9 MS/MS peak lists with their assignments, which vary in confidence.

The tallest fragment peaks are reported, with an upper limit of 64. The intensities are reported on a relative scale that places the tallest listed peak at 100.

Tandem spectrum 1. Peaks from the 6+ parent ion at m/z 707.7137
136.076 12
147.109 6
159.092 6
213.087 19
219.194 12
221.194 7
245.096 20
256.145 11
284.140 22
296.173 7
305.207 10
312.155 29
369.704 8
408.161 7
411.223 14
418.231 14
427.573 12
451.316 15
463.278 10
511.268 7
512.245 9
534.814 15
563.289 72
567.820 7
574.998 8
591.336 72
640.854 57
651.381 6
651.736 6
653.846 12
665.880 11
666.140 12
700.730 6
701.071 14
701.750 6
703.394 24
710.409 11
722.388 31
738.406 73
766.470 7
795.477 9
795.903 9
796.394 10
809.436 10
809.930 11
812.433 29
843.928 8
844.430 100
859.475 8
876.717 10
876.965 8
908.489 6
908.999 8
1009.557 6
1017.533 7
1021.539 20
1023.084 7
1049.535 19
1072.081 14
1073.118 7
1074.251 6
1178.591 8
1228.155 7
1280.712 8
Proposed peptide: (+304.21)-SAQFPWLDGASFK(+304.21)VPDVVPM(+15.99)YPDAGFWK(+304.21)R via the M+1 peak (90%)
Cleavages seen: 10 of 28; Protein: 3-isopropylmalate dehydratase (PTTT1_LOCUS3400, A0A8J9RZE3)
Matched peaks:
  534.814 y6++
  1280.712 y8
  640.854 y8++
  427.573 y8+++
  722.388 y9++
  795.903 y10++
  844.430 y11++
  563.289 y11+++
  1049.535 y15++
  463.278 b2
  591.336 b3
  738.406 b4
  1021.539 b6
  1072.081 b14++
  812.433 y11-CH4SO++
  1017.533 y15-CH4SO++
  710.409 a4
  213.087 internal PD
  245.096 internal PM(+15.99)
  256.145 internal PW-CO
  284.140 internal PW
  312.155 internal VPD
  411.223 internal VPDV
  512.245 internal PWLD
  766.470 internal SFK(+304.21)V
  136.076 imm(Y)
  159.092 imm(W)

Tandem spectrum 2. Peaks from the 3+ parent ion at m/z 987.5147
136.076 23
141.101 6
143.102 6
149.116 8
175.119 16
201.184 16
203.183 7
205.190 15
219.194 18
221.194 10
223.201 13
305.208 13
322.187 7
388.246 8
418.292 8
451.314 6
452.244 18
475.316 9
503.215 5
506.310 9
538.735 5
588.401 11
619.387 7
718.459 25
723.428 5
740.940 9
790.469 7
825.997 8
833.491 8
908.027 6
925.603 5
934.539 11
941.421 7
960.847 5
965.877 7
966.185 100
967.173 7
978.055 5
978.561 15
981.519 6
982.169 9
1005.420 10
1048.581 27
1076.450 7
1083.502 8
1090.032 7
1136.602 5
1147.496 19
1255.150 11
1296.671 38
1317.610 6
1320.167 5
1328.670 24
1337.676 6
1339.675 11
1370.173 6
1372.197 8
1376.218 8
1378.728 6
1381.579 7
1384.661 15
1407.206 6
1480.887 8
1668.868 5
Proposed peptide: (+304.21)-M(+15.99)GYW(+31.99)DAAYAVK(+304.21)NTDVLALFR (85%)
Cleavages seen: 15 of 19; Protein: Ribulose bisphosphate carboxylase large chain (rbcL, Q9TK52)
Matched peaks:
  175.119 y1
  322.187 y2
  506.310 y4
  619.387 y5
  718.459 y6
  833.491 y7
  934.539 y8
  1048.581 y9
  1480.887 y10
  740.940 y10++
  790.469 y11++
  825.997 y12++
  978.561 y15++
  1255.150 y19++
  452.244 b1
  1005.420 b5
  1076.450 b6
  1147.496 b7
  1381.579 b9
  1320.167 b18++
  1136.602 y17-NH3++
  941.421 b5-CH4SO
  1083.502 b7-CH4SO
  966.185 prec-CH4SO+++
  981.519 prec-H2O+++
  136.076 imm(Y)

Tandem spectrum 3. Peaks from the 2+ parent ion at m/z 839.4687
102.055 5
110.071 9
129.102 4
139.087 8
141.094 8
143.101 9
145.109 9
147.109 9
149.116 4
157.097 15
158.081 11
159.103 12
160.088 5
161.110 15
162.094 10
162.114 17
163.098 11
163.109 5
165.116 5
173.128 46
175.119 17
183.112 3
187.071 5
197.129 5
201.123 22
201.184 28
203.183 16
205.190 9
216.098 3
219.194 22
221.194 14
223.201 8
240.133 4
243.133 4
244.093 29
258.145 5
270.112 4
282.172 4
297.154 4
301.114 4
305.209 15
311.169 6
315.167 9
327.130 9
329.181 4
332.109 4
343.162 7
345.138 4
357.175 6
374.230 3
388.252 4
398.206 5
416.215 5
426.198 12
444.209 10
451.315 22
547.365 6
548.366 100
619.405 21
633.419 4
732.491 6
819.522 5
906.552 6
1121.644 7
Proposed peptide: TVGGEIGSASSLAPK(+304.21) (99%)
Cleavages seen: 11 of 14; Protein: 60S ribosomal protein L12 (PTTT1_LOCUS18237, A0A8J9TB18)
Matched peaks:
  451.315 y1
  548.366 y2
  619.405 y3
  732.491 y4
  819.522 y5
  906.552 y6
  1121.644 y9
  201.123 b2
  258.145 b3
  315.167 b4
  444.209 b5
  183.112 b2-H2O
  240.133 b3-H2O
  297.154 b4-H2O
  426.198 b5-H2O
  173.128 a2
  416.215 a5
  216.098 internal GSA
  244.093 internal GGE
  329.181 internal IGSA
  343.162 internal VGGE
  357.175 internal GGEI
  102.055 imm(E)

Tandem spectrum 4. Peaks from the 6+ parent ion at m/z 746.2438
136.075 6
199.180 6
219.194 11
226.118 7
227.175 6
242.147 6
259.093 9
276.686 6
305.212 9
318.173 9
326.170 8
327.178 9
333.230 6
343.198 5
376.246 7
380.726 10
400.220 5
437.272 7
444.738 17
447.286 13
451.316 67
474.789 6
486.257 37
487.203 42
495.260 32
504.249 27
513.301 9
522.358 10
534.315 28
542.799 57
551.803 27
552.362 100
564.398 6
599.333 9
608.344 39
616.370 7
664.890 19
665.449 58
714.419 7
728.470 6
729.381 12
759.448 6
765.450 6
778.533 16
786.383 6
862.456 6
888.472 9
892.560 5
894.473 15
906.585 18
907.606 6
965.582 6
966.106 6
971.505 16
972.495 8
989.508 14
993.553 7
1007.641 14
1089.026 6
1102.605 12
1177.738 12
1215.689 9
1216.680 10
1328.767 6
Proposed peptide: (+304.21)-AASPQETLLIVDAM(+15.99)TGQEAASLTAAFDSAIGLTGAILTK(+304.21) via the M+1 peak (85%)
Cleavages seen: 15 of 38; Protein: signal-recognition-particle GTPase (PHATRDRAFT_35185, B7FXT4)
Matched peaks:
  451.316 y1
  552.362 y2
  276.686 y2++
  665.449 y3
  333.230 y3++
  778.533 y4
  906.585 y6
  1007.641 y7
  1177.738 y9
  376.246 b1
  447.286 b2
  534.315 b3
  888.472 b6
  989.508 b7
  1102.605 b8
  1215.689 b9
  1328.767 b10
  971.505 b7-H2O
  972.495 b7-NH3
  199.180 internal LL-CO
  226.118 internal PQ
  227.175 internal LL
  242.147 internal AIG
  343.198 internal AASL
  305.212 tag ion

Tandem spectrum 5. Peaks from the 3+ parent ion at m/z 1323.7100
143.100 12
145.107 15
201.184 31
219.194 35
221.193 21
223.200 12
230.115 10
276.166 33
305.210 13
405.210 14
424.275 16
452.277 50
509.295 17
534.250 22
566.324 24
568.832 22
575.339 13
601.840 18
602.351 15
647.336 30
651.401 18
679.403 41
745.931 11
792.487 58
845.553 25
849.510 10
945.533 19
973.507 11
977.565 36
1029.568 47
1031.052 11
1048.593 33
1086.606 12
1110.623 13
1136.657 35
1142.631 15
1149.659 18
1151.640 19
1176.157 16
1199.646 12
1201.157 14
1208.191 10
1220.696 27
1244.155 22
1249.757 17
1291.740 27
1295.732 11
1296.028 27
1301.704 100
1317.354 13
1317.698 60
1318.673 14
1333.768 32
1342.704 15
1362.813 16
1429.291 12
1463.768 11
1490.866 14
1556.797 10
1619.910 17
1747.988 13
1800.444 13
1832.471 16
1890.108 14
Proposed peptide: (+304.21)-FGGLIGQATALM(+15.99)SGGNNPAAAQEQLLGK(+304.21)LEETR via the M+2 peak (80%) / (+304.21)-FGGLIGQATALM(+15.99)SGGN(+0.98)NPAAAQEQLLGK(+304.21)LEETR via the M+1 peak (10%) / (+304.21)-FGGLIGQATALM(+15.99)SGGNN(+0.98)PAAAQEQLLGK(+304.21)LEETR via the M+1 peak (5%)
The extra dalton could be deamidation or an isotope peak.
Protein: ArsA/GET3 Anion-transporting ATPase-like domain-containing protein (PTTT1_LOCUS19821, A0A8J9X475)
Matched peaks, taking the likeliest candidate:
  276.166 y2
  405.210 y3
  534.250 y4
  647.336 y5
  1136.657 y7
  568.832 y7++
  1249.757 y8
  1362.813 y9
  1490.866 y10
  745.931 y10++
  1619.910 y11
  1747.988 y12
  945.533 y14++
  1029.568 y16++
  1086.606 y17++
  1244.155 y21++
  1317.698 y22++
  452.277 b1
  509.295 b2
  566.324 b3
  679.403 b4
  792.487 b5
  849.510 b6
  977.565 b7
  1048.593 b8
  1149.659 b9
  1220.696 b10
  1333.768 b11
  1463.768 b12-NH3
  1301.704 prec-CH4SO+++
  1317.354 prec-NH3+++
  305.210 tag ion

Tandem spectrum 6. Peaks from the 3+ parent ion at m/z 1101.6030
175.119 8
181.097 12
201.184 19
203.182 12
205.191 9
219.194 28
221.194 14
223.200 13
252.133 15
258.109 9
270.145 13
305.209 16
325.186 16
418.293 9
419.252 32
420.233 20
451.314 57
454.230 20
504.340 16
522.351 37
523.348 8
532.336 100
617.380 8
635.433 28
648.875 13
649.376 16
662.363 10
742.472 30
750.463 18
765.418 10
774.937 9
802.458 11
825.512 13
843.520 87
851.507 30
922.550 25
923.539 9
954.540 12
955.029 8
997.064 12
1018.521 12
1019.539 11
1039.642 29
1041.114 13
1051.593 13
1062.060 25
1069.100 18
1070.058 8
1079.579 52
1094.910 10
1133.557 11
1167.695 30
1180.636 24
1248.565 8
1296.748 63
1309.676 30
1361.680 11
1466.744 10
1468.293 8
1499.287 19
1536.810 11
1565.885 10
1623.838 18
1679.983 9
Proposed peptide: (+304.21)-NIPLTPVQEPTAISNLEEEATDLAK(+304.21) via the M+1 peak (99%)
Cleavages seen: 19 of 24; Protein: Photosystem I assembly protein Ycf4 (ycf4, A0T0A2)
Matched peaks:
  451.314 y1
  522.351 y2
  635.433 y3
  750.463 y4
  851.507 y5
  922.550 y6
  1051.593 y7
  1180.636 y8
  1309.676 y9
  1536.810 y11
  1623.838 y12
  419.252 b1
  532.336 b2
  742.472 b4
  843.520 b5
  1039.642 b7
  1167.695 b8
  1296.748 b9
  1565.885 b12
  825.512 b5-H2O
  923.539 b6-NH3
  504.340 a2
  252.133 internal PTA-H2O
  258.109 internal QE
  270.145 internal PTA
  325.186 internal PVQ
  454.230 internal PVQE
  305.209 tag ion

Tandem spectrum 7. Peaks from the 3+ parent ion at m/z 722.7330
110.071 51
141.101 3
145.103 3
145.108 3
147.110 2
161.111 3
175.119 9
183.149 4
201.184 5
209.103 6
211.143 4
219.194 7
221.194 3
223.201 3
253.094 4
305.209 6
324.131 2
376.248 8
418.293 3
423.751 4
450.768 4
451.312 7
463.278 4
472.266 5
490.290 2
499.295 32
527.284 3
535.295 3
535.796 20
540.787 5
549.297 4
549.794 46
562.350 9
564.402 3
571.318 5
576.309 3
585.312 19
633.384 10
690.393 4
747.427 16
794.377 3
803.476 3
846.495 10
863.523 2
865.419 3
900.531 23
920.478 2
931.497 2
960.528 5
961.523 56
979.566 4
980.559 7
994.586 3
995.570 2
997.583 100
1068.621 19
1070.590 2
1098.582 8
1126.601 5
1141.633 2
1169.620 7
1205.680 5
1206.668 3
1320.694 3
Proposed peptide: (+304.21)-ASVANVDHAPPLSIW(+15.99)LR (70%)
Matched peaks:
  175.119 y1
  690.393 y5
  803.476 y6
  900.531 y7
  450.768 y7++
  997.583 y8
  499.295 y8++
  1068.621 y9
  1205.680 y10
  1320.694 y11
  376.248 b1
  463.278 b2
  562.350 b3
  633.384 b4
  747.427 b5
  846.495 b6
  961.523 b7
  1098.582 b8
  549.794 b8++
  1169.620 b9
  585.312 b9++
  472.266 y3-H2O
  979.566 y8-H2O
  980.559 y8-NH3
  490.290 y8-H2O++
  540.787 b8-H2O++
  576.309 b9-H2O++
  931.497 b15-NH3++
  1070.590 a8
  183.149 internal PL-CO
  209.103 internal HA
  211.143 internal PL
  253.094 internal DH
  324.131 internal DHA
  110.071 imm(H)

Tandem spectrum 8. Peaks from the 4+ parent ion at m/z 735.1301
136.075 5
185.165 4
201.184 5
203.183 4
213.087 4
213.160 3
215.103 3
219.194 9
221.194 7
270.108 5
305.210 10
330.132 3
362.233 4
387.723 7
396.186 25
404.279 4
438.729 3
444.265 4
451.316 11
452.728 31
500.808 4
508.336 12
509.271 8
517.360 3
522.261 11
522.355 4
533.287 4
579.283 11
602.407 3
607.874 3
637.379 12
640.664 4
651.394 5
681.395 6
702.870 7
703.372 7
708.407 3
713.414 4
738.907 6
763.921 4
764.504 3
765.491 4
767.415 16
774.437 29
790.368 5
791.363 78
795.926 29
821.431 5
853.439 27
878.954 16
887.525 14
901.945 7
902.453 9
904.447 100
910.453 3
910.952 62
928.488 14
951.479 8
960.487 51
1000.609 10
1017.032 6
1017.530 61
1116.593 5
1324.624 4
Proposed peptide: (+304.21)-GC(+57.02)GPDLIVDDGGDM(+15.99)TLLIHEGK(+304.21) via the M+1 peak (99%)
Cleavages seen: 19 of 21; Protein: Adenosylhomocysteinase (PHATRDRAFT_18319, B7FT14)
Matched peaks:
  451.316 y1
  508.336 y2
  637.379 y3
  774.437 y4
  387.723 y4++
  887.525 y5
  444.265 y5++
  1000.609 y6
  500.808 y6++
  607.874 y8++
  681.395 y9++
  738.907 y10++
  767.415 y11++
  795.926 y12++
  853.439 y13++
  910.952 y14++
  960.487 y15++
  640.664 y15+++
  1017.032 y16++
  362.233 b1
  522.261 b2
  579.283 b3
  791.363 b5
  904.447 b6
  1017.530 b7
  1116.593 b8
  763.921 y12-CH4SO++
  878.954 y14-CH4SO++
  901.945 y14-H2O++
  928.488 y15-CH4SO++
  951.479 y15-H2O++
  185.165 internal IV-CO
  213.087 internal PD
  213.160 internal IV
  215.103 internal VD
  270.108 internal GPD
  305.210 tag ion
  902.453 y14-H2O++ 13C

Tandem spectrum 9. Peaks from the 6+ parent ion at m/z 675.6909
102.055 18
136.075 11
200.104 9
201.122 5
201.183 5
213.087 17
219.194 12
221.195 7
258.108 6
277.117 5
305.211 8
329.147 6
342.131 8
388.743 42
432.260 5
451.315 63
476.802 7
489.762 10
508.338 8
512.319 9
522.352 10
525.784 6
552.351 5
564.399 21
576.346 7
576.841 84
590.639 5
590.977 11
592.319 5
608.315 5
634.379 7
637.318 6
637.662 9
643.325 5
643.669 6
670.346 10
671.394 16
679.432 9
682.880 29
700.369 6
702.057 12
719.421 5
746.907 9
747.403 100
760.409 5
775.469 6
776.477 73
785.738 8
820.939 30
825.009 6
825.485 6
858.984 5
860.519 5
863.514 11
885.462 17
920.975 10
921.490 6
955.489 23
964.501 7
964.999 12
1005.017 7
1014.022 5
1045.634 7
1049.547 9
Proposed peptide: (+304.21)-K(+304.21)SAGAEPDEFEASVAQELLNLEM(+15.99)TSPDLK(+304.21) via the M+1 peak (70%) / (+304.21)-K(+304.21)SAGAEPDEFEASVAQELLN(+0.98)LEM(+15.99)TSPDLK(+304.21) (25%)
The extra dalton could be deamidation or an isotope peak.
Protein: 40S ribosomal protein S7 (PHATRDRAFT_31073, B7GDN5)
Matched peaks, taking the likeliest candidate:
  451.315 y1
  564.399 y2
  679.432 y3
  776.477 y4
  388.743 y4++
  863.514 y5
  432.260 y5++
  476.802 b4++
  512.319 b5++
  576.841 b6++
  682.880 b8++
  747.403 b9++
  820.939 b10++
  885.462 b11++
  920.975 b12++
  964.501 b13++
  1014.022 b14++
  1049.547 b15++
  955.489 b13-H2O++
  1005.017 b14-H2O++
  200.104 internal AQ
  213.087 internal PD
  258.108 internal QE
  277.117 internal EF
  102.055 imm(E)
  305.211 tag ion
  964.999 b13++ 13C

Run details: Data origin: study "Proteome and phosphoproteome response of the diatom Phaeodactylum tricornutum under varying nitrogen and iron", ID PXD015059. The sample under study is from Phaeodactylum tricornutum. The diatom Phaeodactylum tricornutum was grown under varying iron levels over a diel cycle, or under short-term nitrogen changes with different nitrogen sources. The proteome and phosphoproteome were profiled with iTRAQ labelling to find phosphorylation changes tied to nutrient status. Protein digestion was performed with trypsin. The mass spectrometer used for acquisition was LTQ Orbitrap Velos.